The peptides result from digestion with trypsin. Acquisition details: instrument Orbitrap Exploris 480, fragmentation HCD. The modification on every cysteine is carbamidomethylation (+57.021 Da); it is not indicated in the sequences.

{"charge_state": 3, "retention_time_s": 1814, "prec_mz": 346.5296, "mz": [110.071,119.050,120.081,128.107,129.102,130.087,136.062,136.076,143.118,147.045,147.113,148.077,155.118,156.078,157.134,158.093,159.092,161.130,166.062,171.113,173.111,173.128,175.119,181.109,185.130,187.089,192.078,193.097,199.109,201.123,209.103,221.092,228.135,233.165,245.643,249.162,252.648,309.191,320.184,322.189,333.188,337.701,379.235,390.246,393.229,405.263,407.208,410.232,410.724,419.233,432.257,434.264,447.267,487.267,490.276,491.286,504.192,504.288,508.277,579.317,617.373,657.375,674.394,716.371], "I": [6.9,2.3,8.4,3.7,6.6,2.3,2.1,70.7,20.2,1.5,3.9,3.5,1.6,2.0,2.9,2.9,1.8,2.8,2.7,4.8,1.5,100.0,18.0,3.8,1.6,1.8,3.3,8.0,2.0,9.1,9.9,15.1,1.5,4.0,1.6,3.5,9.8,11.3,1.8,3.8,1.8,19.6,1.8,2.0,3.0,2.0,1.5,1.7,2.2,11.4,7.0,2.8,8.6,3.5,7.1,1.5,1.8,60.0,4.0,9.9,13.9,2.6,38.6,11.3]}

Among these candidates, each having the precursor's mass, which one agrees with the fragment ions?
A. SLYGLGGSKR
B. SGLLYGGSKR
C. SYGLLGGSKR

SLYGLGGSKR (A). b and y ions matched to peaks: 11 for A, 5 for B and 7 for C.

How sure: 99%
Fragment matches: 175.12: y1 +R, 390.25: y3 +SK, 447.27: y4 +G, 504.29: y5 +G, 252.65: y5^2, 617.37: y6 +L, 309.19: y6^2, 674.39: y7 +G, 337.70: y7^2, 419.23: y8^2 +Y, 201.12: b2 +SL, 158.09: y1-17, 487.27: y5-17, 410.23: y8-18^2, 410.72: y8-17^2, 173.13: a2, 143.12: int(GL-28), 171.11: int(GL), 193.10: int(YG-28), 221.09: int(YG), 228.14: int(GLG), 136.08: immonium Y